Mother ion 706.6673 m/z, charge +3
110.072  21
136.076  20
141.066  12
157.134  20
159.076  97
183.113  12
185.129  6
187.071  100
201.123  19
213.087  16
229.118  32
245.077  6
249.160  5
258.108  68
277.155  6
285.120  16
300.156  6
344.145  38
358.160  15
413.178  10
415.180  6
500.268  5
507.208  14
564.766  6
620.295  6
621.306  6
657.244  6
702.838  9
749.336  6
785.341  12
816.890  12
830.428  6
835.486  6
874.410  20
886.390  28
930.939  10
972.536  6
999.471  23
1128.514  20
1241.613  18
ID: DAALDDLYLELTKEDAGHE
Probability: 0.99
Theoretical neutral mass: 2116.9801 Da
Cleavages seen: 13 of 18
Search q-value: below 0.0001
Source protein: ABC-type transporter ATP-binding protein EcsA (ecsA, P55339)
Residues: 229-247
Species: Bacillus subtilis
Stretches of unproven order: D1-A2, D6-L7, E14-D15, A16-G17, H18-E19
Ions assigned:
110.072  21 <Imm-H>
136.076  20 <Imm-Y>
141.066  12 <none>
157.134  20 <int(AL-CO)>
159.076  97 <a2>
183.113  12 <none>
185.129  6 <int(AL)>
187.071  100 <b2>
201.123  19 <int(LD-CO)>
213.087  16 <none>
229.118  32 <int(LD)>
245.077  6 <int(ED)>
249.160  5 <int(LY-CO)>
258.108  68 <b3>
277.155  6 <int(LY)>
285.120  16 <y2>
300.156  6 <int(ALD)>
344.145  38 <int(LDD)>
358.160  15 <none>
413.178  10 <y4>
415.180  6 <int(ALDD)>
500.268  5 <none>
507.208  14 <int(DDLY)>
564.766  6 <y10(2+)>
620.295  6 <none>
621.306  6 <y11(2+)>
657.244  6 <y6>
702.838  9 <y12(2+)>
749.336  6 <none>
785.341  12 <y7>
816.890  12 <y14(2+)>
830.428  6 <none>
835.486  6 <none>
874.410  20 <y15(2+)>
886.390  28 <y8>
930.939  10 <y16(2+)>
972.536  6 <none>
999.471  23 <y9>
1128.514  20 <y10>
1241.613  18 <y11>

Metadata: Species in the dataset: Escherichia coli and Bacillus subtilis subsp. subtilis 6051-HGW. The peptides result from digestion with trypsin. Data were collected with HCD fragmentation on Q Exactive Plus.